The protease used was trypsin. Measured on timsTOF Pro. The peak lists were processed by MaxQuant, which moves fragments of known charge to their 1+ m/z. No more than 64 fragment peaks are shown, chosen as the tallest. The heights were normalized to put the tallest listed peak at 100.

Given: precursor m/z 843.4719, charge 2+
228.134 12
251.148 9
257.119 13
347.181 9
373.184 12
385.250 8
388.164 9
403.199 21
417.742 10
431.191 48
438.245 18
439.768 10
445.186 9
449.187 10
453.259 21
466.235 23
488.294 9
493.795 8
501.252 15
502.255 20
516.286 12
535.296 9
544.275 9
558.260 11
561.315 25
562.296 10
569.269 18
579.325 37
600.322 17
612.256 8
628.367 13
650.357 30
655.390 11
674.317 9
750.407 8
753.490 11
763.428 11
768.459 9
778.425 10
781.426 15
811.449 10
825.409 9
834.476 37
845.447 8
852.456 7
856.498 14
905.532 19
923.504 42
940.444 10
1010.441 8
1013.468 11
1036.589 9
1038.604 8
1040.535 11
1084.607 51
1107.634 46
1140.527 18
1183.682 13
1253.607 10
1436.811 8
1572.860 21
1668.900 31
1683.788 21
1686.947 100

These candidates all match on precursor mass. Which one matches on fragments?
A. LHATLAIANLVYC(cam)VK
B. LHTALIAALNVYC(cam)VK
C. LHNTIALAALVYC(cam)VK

Answer: C

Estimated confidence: confident
Fragment assignments: 251.148 b(2), 347.181 b(3)-H2O, 417.742 b(8)²⁺, 438.245 a(4), 453.259 b(9)²⁺, 466.235 b(4), 561.315 b(5)-H2O, 562.296 b(5)-NH3, 569.269 y(4), 579.325 b(5), 650.357 b(6), 763.428 b(7), 778.425 y(14)-NH3²⁺, 781.426 y(6), 834.476 b(8), 852.456 y(7), 905.532 b(9), 923.504 y(8), 1036.589 y(9), 1107.634 y(10), 1572.860 y(14)